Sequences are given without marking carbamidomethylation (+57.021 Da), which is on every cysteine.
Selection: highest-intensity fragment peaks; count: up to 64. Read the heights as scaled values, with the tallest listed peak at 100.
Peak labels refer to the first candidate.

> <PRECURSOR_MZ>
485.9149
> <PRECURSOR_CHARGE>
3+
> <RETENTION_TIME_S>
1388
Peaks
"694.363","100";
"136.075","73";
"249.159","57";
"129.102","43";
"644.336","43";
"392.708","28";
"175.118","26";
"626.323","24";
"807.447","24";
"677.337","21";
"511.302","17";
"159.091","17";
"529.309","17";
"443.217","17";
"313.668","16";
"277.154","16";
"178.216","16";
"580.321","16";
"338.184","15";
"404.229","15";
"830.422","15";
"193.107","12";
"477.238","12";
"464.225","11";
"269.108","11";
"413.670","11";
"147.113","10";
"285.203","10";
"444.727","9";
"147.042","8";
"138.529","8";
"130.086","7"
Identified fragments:
* 129.102 = y1-H2O
* 130.086 = y1-NH3
* 147.113 = y1
* 159.091 = imm(W)
* 285.203 = b2
* 313.668 = b5²⁺
* 464.225 = b7²⁺
* 511.302 = b4
* 529.309 = y4
* 626.323 = b5
* 644.336 = y5
* 830.422 = y6
Best hit: RKPEDWDERPK 0.99
Mods: none | Chemical formula: C63H98N20O20 | Share of listed intensity explained: 32% | Bonds covered: 6 of 10 | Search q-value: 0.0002 | From protein: Calnexin (CANX, P27824) | Species: Homo sapiens | Measured neutral mass: 1454.723 Da | Residues the ladder does not order: R1-K2, P3-E4, E8-P10

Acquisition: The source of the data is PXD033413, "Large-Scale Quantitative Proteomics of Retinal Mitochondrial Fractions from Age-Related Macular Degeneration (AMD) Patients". Organism: Homo sapiens. Recorded for this sample: material: retinal pigment epithelium, organelle-enriched fraction; clinical group: early AMD (Minnesota Grading System stage 2). Protease for the digest: trypsin. The experiment used Orbitrap Fusion Lumos as its mass spectrometer.